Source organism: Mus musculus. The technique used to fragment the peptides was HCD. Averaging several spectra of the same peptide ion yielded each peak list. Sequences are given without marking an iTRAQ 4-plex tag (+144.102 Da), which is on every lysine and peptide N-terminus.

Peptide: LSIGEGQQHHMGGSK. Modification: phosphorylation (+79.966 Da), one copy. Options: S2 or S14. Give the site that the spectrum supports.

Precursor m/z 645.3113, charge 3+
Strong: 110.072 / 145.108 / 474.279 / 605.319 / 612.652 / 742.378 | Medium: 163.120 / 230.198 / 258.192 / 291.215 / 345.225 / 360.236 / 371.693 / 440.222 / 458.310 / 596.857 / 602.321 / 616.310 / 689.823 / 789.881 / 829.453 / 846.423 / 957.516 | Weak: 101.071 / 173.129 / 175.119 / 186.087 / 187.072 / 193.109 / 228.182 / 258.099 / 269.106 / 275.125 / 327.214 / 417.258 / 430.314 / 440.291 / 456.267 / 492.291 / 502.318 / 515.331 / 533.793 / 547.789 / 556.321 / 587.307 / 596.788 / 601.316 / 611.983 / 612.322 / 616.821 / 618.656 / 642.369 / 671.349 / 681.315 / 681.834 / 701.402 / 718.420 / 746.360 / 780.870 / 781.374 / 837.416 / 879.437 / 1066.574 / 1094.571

The evidence from b2 at 345.225, b7 at 829.453 and b8 at 957.516 fits S14 and not S2. The modification sits at S14, so the peptide is LSIGEGQQHHMGGS[Phospho]K.

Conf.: 99%
Annotated peaks:
m/z 291.215: y1
m/z 258.192: b1
m/z 345.225: b2
m/z 458.310: b3
m/z 515.331: b4
m/z 701.402: b6
m/z 829.453: b7
m/z 957.516: b8
m/z 1094.571: b9
m/z 547.789: b9++
m/z 681.834: b11++
m/z 360.236: y2-H3PO4
m/z 417.258: y3-H3PO4
m/z 474.279: y4-H3PO4
m/z 605.319: y5-H3PO4
m/z 742.378: y6-H3PO4
m/z 371.693: y6-H3PO4++
m/z 879.437: y7-H3PO4
m/z 440.222: y7-H3PO4++
m/z 596.788: y10-H3PO4++
m/z 689.823: y12-H3PO4++
m/z 746.360: y13-H3PO4++
m/z 789.881: y14-H3PO4++
m/z 327.214: b2-H2O
m/z 230.198: a1
m/z 430.314: a3
m/z 1066.574: a9
m/z 612.652: parent-H3PO4+++
m/z 186.087: GQ internal
m/z 187.072: GE internal
m/z 269.106: HM internal
m/z 275.125: HH internal
m/z 101.071: immonium Q
m/z 110.072: immonium H
m/z 145.108: intact tag